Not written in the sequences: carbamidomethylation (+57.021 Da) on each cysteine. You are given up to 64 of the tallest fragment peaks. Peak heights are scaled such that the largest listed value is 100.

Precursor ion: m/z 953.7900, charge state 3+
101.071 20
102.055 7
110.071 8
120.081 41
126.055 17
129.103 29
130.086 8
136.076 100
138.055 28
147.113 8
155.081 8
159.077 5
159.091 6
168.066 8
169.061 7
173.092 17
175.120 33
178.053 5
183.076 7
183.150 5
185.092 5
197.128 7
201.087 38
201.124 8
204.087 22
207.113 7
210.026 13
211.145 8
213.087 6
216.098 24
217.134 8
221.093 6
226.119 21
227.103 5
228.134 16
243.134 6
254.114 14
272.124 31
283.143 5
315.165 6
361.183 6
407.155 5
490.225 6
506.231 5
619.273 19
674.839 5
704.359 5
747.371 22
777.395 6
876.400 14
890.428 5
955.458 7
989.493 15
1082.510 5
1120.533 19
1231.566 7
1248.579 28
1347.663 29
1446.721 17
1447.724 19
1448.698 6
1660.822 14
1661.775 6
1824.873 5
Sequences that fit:
- EAAYGTSQVQYDVVVQMLEKEEADR with an M+1 precursor (confidence 0.90)
Formula: C122H192N32O45S
Monoisotopic mass: 2857.3440 Da
Matched intensity: 61%
Protein: RIB43A-like with coiled-coils protein 1 (RIBC1, Q8N443)
Protein positions: 63-87
Organism: Homo sapiens
Precursor neutral mass: 2858.348 Da (M+1 peak)
Order taken from the database: E1-A2, Y4-Y11, D12-V13, A23-D24
Peak identities:
136.076  imm Y
201.087  b2+
175.120  y1+
272.124  b3+
1347.663  y11+
1248.579  y10+
216.098  int(SQ)
747.371  y6+
101.071  imm Q
1120.533  y9+
1447.724  y12+ 13C
619.273  y5+
173.092  a2+
1446.721  y12+
228.134  int(QV)
989.493  y8+
1660.822  y14+
876.400  y7+
254.114  b3-H2O+
183.076  b2-H2O+
102.055  a1+
1231.566  y10-NH3+
490.225  y4+
221.093  int(YG)
361.183  y3+
315.165  int(SQV)
243.134  int(LE)
407.155  int(QYD)
159.077  int(GT)

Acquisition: Biological source: Homo sapiens. The sample: material: ejaculated spermatozoa. Peptides were generated by digestion with trypsin. Fragmentation: HCD.